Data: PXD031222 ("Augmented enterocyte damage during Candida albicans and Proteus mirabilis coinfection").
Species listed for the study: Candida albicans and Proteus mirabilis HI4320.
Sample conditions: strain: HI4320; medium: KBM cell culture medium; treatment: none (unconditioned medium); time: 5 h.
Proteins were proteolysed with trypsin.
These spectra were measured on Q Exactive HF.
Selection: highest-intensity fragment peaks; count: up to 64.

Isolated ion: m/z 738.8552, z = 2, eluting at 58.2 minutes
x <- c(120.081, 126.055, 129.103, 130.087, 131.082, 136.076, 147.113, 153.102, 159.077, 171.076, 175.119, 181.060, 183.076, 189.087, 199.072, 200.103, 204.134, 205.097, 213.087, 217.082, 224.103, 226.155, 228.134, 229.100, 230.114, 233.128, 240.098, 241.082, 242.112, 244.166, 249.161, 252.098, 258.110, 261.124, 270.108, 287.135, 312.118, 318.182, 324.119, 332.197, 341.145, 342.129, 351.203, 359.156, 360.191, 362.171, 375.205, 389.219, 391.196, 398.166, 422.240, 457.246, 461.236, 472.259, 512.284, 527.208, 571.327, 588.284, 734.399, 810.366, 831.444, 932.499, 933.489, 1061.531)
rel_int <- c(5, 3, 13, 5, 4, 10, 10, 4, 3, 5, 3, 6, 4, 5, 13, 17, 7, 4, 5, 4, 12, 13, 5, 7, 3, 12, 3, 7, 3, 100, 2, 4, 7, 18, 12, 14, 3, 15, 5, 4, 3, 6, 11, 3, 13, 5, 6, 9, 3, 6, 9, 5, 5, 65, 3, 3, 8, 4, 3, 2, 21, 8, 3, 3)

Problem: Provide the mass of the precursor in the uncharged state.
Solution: 1475.696 Da, the result of (m/z minus 1.00728) times 2.

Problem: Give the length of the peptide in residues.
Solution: Number of residues: 13.

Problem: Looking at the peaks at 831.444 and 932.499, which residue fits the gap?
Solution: The gap equals 101.055 and corresponds to threonine (T), which has a residue mass of 101.048.

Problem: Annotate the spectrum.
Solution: 147.113 y1, 244.166 y2, 375.205 y3, 472.259 y4, 571.327 y5, 831.444 y7, 932.499 y8, 1061.531 y9, 217.082 b2, 129.103 y1-H2O, 130.087 y1-NH3, 226.155 y2-H2O, 199.072 b2-H2O, 270.108 b3-H2O, 398.166 b4-H2O, 527.208 b5-H2O, 189.087 a2, 131.082 int SA-CO, 159.077 int SA, 200.103 int AQ, 229.100 int PM, 230.114 int QE-CO, 233.128 int PY-CO, 240.098 int QE-H2O, 258.110 int QE, 261.124 int PY, 287.135 int SAQ, 341.145 int QET-H2O, 359.156 int QET, 360.191 int PYV, 362.171 int TPY, 457.246 int PYVP, 461.236 int TPYV, 588.284 int PYVPM, 136.076 imm(Y)

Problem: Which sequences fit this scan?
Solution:
  ESAQETPYVPMPK (99%)

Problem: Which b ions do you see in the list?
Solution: b2.

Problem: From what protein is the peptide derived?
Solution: Carbon starvation protein (cstA, B4EU80, Proteus mirabilis), residues 696 to 708.